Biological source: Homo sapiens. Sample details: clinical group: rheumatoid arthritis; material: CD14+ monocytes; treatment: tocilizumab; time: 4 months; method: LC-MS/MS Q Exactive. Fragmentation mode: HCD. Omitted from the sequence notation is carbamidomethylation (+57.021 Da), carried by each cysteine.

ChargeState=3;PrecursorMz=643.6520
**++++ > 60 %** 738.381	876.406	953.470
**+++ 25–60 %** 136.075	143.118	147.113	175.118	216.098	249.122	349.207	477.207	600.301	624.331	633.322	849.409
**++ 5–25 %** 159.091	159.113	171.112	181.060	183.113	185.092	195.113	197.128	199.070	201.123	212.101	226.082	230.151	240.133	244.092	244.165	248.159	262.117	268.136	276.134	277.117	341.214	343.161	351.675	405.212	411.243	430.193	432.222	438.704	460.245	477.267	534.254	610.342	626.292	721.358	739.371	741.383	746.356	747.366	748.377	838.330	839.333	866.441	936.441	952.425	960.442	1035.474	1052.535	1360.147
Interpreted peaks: 953.470 is y(8), 876.406 is b(7), 738.381 is y(6), 147.113 is y(1), 249.122 is a(2), 349.207 is y(3), 216.098 is internal-SQ, 849.409 is y(7)-NH3, 624.331 is y(5), 633.322 is b(5), 477.207 is internal-SQNF, 534.254 is b(4), 477.267 is y(4), 747.366 is b(6), 244.092 is internal-NE, 866.441 is y(7), 248.159 is y(2), 438.704 is b(7)^2, 936.441 is y(8)-NH3, 277.117 is b(2), 226.082 is internal-NE-H2O, 405.212 is b(3), 430.193 is b(7)-NH3^2, 1052.535 is y(9), 262.117 is internal-NF, 276.134 is internal-FQ, 343.161 is internal-EVN, 230.151 is y(2)-H2O
Interpretation: FEKEVNEVSQNFQTTK picked at isotope +1
Match confidence: highly likely
Alternative assignments: none found
PTMs: none
Elemental formula: C84H130N22O30
Calculated monoisotopic mass: 1926.9323 Da
Bond coverage: 14 of 15
Protein: Protein Niban 1 (NIBAN1, Q9BZQ8)
Organism: Homo sapiens